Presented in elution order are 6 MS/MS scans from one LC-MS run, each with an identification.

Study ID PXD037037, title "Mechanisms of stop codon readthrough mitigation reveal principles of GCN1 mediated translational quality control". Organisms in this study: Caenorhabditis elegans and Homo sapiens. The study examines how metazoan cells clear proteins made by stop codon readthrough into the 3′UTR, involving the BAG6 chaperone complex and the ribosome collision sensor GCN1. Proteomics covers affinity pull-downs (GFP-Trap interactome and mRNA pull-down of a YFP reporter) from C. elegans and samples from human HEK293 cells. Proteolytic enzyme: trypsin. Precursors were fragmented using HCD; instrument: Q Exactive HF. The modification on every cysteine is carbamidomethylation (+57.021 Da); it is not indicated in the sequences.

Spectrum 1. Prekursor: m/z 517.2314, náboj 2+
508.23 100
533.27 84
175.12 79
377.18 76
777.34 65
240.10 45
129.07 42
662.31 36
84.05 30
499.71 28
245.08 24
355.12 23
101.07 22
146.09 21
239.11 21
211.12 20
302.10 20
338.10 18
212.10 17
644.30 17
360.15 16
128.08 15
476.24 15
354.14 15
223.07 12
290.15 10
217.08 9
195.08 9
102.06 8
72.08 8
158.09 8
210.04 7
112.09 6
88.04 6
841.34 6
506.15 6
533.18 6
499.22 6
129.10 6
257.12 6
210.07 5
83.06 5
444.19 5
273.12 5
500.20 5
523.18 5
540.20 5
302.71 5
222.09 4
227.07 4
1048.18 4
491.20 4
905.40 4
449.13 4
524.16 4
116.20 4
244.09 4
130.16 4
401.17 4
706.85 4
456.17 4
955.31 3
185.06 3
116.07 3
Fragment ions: y1 at 175.12; y2 at 290.15; y3 at 377.18; y4 at 476.24; y5 at 533.27; y6 at 662.31; y7 at 777.34; y8 at 905.40; b2 at 257.12; y1-NH3 at 158.09; y2-NH3 at 273.12; y3-NH3 at 360.15; y6-H2O at 644.30; y8-H2O²⁺ at 444.19; b2-H2O at 239.11; b2-NH3 at 240.10; b3-H2O at 354.14; b3-NH3 at 355.12; b5-H2O at 540.20; a1 at 101.07; precursor-H2O²⁺ at 508.23; internal-DE-CO at 217.08; internal-DE-H2O at 227.07; internal-QD at 244.09; internal-DE at 245.08; internal-DEG at 302.10; internal-DEGV at 401.17; imm. V at 72.08; imm. E-H2O at 84.05; imm. D at 88.04; imm. E at 102.06; imm. R-NH3 at 112.09
Peptide call: QQDEGVSDR
Probability correct: 99%
Other contenders: none
Monoisotopic mass: 1032.4472 Da | Mass error: +1.0 ppm | Protein match: Large ribosomal subunit protein eL27 (rpl-27, P91914)

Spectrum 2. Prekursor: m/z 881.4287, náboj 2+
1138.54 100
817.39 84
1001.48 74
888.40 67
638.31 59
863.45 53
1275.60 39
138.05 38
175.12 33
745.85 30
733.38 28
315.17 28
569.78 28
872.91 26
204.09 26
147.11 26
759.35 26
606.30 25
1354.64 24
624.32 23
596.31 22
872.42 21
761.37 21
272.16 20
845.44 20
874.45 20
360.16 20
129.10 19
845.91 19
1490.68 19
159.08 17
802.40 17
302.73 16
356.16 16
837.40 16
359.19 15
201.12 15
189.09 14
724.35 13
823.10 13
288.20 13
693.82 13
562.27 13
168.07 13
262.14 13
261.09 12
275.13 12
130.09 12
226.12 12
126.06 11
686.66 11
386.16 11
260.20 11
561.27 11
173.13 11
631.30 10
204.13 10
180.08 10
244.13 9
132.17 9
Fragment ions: y3 at 315.17; y5 at 631.30; y6 at 759.35; y7 at 888.40; y8 at 1001.48; y9 at 1138.54; y9²⁺ at 569.78; y10 at 1275.60; y10²⁺ at 638.31; y12 at 1490.68; y12²⁺ at 745.85; y13²⁺ at 802.40; b2 at 159.08; b3 at 272.16; b4 at 359.19; b6 at 624.32; b7 at 761.37; b8 at 874.45; b12²⁺ at 724.35; y9-NH3²⁺ at 561.27; y11-NH3²⁺ at 693.82; b6-H2O at 606.30; a6 at 596.31; a7 at 733.38; precursor-H2O²⁺ at 872.42; precursor-NH3²⁺ at 872.91; internal-IS-CO at 173.13; internal-IS at 201.12; internal-PQ at 226.12; internal-HH at 275.13
Peptide call: SAISQHHIEQCRPQA
Probability correct: 99%
Other contenders: none
Monoisotopic mass: 1760.8376 Da | Mass error: +2.9 ppm | Protein match: Asparagine synthetase [glutamine-hydrolyzing] (asns-2, Q21463)

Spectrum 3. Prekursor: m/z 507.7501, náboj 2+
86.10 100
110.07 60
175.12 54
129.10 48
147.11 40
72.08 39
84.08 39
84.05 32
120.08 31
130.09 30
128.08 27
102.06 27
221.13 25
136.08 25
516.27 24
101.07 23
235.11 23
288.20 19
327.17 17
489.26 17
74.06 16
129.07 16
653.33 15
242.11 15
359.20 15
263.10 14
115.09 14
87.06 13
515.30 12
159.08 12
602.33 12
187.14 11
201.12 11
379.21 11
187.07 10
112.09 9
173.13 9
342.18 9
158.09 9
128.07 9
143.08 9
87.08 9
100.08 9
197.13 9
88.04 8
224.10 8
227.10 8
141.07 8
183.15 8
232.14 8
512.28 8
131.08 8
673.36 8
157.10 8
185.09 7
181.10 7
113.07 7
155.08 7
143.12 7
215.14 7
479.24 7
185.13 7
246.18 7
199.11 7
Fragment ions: y1 at 175.12; y2 at 232.14; y3 at 379.21; y4 at 516.27; y5 at 653.33; y5²⁺ at 327.17; b2 at 263.10; y1-NH3 at 158.09; a1 at 88.04; a2 at 235.11; imm. V at 72.08; imm. H at 110.07; imm. R-NH3 at 112.09; imm. F at 120.08
Peptide call: DFVHHFGR
Probability correct: 99%
Other contenders: none
Monoisotopic mass: 1013.4831 Da | Mass error: +2.5 ppm | Protein match: Calpain clp-4 (clp-4, Q8IAA9)

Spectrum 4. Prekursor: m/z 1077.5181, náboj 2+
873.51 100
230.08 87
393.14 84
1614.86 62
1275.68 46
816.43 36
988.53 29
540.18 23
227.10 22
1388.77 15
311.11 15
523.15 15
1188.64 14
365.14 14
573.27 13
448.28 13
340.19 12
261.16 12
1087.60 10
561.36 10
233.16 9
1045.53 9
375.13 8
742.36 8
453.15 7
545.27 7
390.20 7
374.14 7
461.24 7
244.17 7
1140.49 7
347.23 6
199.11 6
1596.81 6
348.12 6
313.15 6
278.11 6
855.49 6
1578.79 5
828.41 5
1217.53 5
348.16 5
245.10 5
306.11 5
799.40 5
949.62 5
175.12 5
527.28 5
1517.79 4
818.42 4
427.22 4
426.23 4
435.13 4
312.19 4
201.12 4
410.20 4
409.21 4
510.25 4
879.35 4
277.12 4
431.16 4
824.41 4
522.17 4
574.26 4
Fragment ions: y3 at 347.23; y4 at 448.28; y5 at 561.36; y8 at 873.51; y9 at 988.53; y10 at 1087.60; y11 at 1188.64; y12 at 1275.68; y13 at 1388.77; y15 at 1614.86; b2 at 230.08; b3 at 393.14; b4 at 540.18; b7 at 879.35; y8-H2O at 855.49; b3-H2O at 375.13; b4-H2O at 522.17; b4-NH3 at 523.15; b11-CH4SO at 1217.53; a3 at 365.14; internal-PE-CO at 199.11; internal-IS at 201.12; internal-PE at 227.10; internal-M[Oxidation]P at 245.10; internal-NY at 278.11; internal-YM[Oxidation] at 311.11; internal-PSQ at 313.15; internal-PEI at 340.19; internal-M[Oxidation]PE at 374.14; internal-PSQL at 426.23; internal-PEIS at 427.22; internal-PSQLT at 527.28
Peptide call: DNYM[Oxidation]PEISTVDPSQLTSIK
Probability correct: 99%
Other contenders: none
Monoisotopic mass: 2153.0198 Da | Mass error: +0.8 ppm | Protein match: Small ribosomal subunit protein eS17 (rps-17, O01692)

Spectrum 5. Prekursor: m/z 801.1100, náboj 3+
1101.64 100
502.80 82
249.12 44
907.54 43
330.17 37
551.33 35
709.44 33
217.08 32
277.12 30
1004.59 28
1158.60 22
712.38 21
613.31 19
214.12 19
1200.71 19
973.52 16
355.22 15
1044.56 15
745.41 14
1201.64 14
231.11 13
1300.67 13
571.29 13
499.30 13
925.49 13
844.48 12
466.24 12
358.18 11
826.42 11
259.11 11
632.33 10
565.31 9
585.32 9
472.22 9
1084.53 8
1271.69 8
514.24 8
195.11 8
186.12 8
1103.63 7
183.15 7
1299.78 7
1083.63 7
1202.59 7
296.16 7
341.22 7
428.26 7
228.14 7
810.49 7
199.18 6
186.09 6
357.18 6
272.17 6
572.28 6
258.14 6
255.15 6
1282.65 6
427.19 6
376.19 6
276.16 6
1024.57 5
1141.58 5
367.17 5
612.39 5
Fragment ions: y2 at 272.17; y3²⁺ at 186.12; y4 at 428.26; y5 at 499.30; y6 at 612.39; y7 at 709.44; y7²⁺ at 355.22; y9 at 907.54; y10 at 1004.59; y10²⁺ at 502.80; y11 at 1101.64; y11²⁺ at 551.33; y12 at 1200.71; y13 at 1299.78; b2 at 277.12; b3 at 376.19; b12 at 1300.67; y2-NH3 at 255.15; y11-H2O at 1083.63; b2-H2O at 259.11; b3-H2O at 358.18; b4-H2O at 472.22; b5-H2O at 571.29; b10-H2O at 1084.53; b12-H2O at 1282.65; a2 at 249.12; internal-PP at 195.11; internal-VN at 214.12; internal-AGV at 228.14; internal-PPT at 296.16; internal-LAGV at 341.22; internal-GATH at 367.17
Peptide call: EFVNVFGATHVVPPPTPLAGVPR
Probability correct: 99%
Other contenders: none
Monoisotopic mass: 2400.2954 Da | Mass error: +5.3 ppm | Protein match: ZM domain-containing protein (hpo-34, Q6A2D2)

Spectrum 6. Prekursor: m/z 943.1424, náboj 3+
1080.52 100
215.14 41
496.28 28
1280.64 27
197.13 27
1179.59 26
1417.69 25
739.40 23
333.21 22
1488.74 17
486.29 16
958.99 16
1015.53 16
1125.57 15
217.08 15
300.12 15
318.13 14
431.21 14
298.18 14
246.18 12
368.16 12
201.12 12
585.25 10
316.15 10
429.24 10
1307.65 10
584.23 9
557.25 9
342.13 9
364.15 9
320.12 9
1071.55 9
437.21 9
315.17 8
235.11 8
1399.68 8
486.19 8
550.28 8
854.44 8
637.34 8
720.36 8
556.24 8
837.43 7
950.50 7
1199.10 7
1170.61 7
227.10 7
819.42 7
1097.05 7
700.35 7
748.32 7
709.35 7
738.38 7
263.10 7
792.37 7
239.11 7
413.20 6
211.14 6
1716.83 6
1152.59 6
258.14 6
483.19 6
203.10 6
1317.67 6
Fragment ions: y2 at 246.18; y3 at 333.21; y4 at 496.28; y5²⁺ at 298.18; y7 at 739.40; y10 at 1080.52; y11 at 1179.59; y12 at 1280.64; y13 at 1417.69; y13²⁺ at 709.35; y14 at 1488.74; y16 at 1716.83; y18²⁺ at 958.99; y19²⁺ at 1015.53; y20²⁺ at 1097.05; y21²⁺ at 1125.57; y22²⁺ at 1199.10; b2 at 215.14; b4 at 431.21; y13-H2O at 1399.68; y13-H2O²⁺ at 700.35; b2-H2O at 197.13; b4-H2O at 413.20; internal-IS at 201.12; internal-TT at 203.10; internal-TD at 217.08; internal-PE at 227.10; internal-DF-CO at 235.11; internal-HT at 239.11; internal-DF at 263.10; internal-TTD-H2O at 300.12; internal-SLD at 316.15; internal-TTD at 318.13; internal-DFG at 320.12; internal-PED at 342.13; internal-FGY at 368.16; internal-ISLD at 429.24; internal-DFGY at 483.19; internal-PEDSGV at 585.25
Peptide call: LTTDFGYISLDIAHTVPEDSGVYSVK
Probability correct: 99%
Other contenders: none
Monoisotopic mass: 2826.3964 Da | Mass error: +3.2 ppm | Protein match: Kettin homolog (ketn-1, V6CLP5)